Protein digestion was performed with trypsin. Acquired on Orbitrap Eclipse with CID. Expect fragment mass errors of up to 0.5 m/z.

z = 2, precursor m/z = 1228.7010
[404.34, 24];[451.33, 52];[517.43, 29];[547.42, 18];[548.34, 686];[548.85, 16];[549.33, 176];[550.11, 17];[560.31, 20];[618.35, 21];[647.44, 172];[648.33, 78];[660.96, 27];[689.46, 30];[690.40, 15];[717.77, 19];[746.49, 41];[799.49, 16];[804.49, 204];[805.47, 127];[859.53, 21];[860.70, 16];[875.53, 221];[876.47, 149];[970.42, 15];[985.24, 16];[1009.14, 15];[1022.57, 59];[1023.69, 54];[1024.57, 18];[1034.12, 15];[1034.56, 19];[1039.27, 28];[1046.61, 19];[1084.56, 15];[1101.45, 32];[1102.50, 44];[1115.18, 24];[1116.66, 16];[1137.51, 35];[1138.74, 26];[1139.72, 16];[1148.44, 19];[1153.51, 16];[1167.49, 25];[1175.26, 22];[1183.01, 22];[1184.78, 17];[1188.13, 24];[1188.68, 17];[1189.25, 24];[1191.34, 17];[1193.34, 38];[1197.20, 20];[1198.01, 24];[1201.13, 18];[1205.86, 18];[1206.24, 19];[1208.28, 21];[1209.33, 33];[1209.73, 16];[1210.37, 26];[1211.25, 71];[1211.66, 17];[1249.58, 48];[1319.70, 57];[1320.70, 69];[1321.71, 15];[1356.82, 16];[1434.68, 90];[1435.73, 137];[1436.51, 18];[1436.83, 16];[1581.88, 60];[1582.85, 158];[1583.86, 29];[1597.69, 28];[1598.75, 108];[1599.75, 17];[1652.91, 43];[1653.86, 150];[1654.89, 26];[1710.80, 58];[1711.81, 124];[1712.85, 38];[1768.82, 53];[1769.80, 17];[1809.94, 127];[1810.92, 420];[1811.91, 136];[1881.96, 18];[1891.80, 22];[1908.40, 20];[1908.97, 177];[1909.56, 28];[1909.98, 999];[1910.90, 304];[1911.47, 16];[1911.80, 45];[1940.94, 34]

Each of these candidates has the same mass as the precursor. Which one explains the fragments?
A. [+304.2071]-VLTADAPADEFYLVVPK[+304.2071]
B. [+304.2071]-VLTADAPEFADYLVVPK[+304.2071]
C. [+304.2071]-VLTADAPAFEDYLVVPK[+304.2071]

B, that is, [+304.2071]-VLTADAPEFADYLVVPK[+304.2071].

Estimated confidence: 0.99
Labelled peaks:
ion	m/z
b_1	404.34
y_1	451.33
b_2	517.43
y_2	548.34
b_3	618.35
y_3	647.44
y_3 M+1	648.33
b_4	689.46
b_4 M+1	690.40
y_4	746.49
b_5	804.49
b_5 M+1	805.47
y_5	859.53
b_6	875.53
b_6 M+1	876.47
y_6	1022.57
b_8	1101.45
y_7	1137.51
b_10	1319.70
b_11	1434.68
y_11	1581.88
b_12	1597.69
y_12	1652.91
b_13	1710.80
b_14	1809.94
b_15	1908.97